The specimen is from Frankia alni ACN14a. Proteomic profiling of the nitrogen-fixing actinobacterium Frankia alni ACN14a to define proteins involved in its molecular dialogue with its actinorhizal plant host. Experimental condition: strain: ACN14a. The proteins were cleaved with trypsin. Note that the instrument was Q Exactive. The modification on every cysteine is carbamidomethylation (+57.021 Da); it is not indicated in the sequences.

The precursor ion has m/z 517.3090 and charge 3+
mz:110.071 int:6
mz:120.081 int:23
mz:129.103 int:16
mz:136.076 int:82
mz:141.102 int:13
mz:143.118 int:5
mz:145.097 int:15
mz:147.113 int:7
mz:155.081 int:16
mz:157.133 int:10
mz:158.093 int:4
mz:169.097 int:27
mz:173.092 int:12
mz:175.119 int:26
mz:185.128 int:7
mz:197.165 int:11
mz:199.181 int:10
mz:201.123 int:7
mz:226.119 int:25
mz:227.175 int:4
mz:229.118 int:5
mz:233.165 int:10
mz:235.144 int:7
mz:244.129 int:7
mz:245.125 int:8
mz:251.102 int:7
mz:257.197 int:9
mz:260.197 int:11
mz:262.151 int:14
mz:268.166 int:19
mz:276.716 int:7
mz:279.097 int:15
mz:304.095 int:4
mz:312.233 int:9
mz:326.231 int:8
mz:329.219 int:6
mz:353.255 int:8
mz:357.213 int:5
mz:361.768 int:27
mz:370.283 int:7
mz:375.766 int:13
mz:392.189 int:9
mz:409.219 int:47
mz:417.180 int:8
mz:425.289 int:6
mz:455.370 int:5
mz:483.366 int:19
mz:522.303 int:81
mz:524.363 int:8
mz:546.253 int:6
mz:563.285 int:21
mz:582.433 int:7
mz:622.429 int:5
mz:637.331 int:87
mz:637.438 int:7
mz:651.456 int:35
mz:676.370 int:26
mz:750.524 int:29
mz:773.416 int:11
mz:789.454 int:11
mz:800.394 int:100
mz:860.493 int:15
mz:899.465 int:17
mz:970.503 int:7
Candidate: KKLIPAVYDLFSR
Probability: 99%
Molecular formula: C74H120N18O18
Intensity explained: 70%
Bond coverage: 11 of 12
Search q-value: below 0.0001
Source protein: Glucose-6-phosphate 1-dehydrogenase (zwf, Q0RH17)
Location: 39-51
Precursor neutral mass: 1548.905 Da
Stretches of unproven order: none
Labelled peaks: 120.081 [F immonium]; 129.103 [b2^2]; 136.076 [Y immonium]; 141.102 [PA-28 internal]; 158.093 [y1-17]; 169.097 [PA internal]; 175.119 [y1]; 199.181 [LI-28 internal]; 201.123 [DL-28 internal]; 227.175 [LI internal]; 229.118 [DL internal]; 245.125 [y2-17]; 251.102 [YD-28 internal]; 257.197 [b2]; 262.151 [y2]; 268.166 [PAV internal]; 279.097 [YD internal]; 326.231 [b6^2]; 353.255 [b3-17]; 370.283 [b3]; 375.766 [b7^2]; 392.189 [y3-17]; 409.219 [y3]; 455.370 [a4]; 483.366 [b4]; 522.303 [y4]; 546.253 [PAVYD internal]; 637.331 [y5]; 651.456 [b6]; 750.524 [b7]; 800.394 [y6]; 899.465 [y7]; 970.503 [y8]
Likely interfering peptide: ATAILGMDIK (2+), giving 147.113 [y1]; 173.092 [b2]; 244.129 [b3]; 260.197 [y2]; 357.213 [b4]; 563.285 [y5]; 676.370 [y6]; 789.454 [y7]; 860.493 [y8]